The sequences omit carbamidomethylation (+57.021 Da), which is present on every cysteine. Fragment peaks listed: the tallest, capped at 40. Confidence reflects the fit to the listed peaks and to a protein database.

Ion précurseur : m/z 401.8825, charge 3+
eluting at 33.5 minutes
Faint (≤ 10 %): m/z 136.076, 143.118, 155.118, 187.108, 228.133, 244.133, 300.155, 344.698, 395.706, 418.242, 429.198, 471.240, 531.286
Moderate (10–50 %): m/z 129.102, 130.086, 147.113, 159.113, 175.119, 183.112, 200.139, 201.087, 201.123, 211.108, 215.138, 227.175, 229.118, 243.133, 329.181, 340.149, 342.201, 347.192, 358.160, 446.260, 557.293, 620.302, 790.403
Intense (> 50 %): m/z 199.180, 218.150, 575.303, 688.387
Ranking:
1. SVNIGISDKDR (prob. 75%)
Measured neutral mass: 1202.626 Da
Peak identities:
159.113: a2
175.119: y1
187.108: b2
395.706: y7++
418.242: y3
620.302: y5
790.403: y7

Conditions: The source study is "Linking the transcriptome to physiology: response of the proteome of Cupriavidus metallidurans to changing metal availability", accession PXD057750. Biological source: Cupriavidus metallidurans CH34. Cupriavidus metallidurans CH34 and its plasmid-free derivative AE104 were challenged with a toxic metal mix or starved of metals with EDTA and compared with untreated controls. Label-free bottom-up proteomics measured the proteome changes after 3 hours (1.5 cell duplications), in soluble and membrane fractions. Sample details: medium: Tris-buffered mineral salt medium with sodium gluconate. Protein cleavage by trypsin. Instrument: Orbitrap Exploris 480, HCD.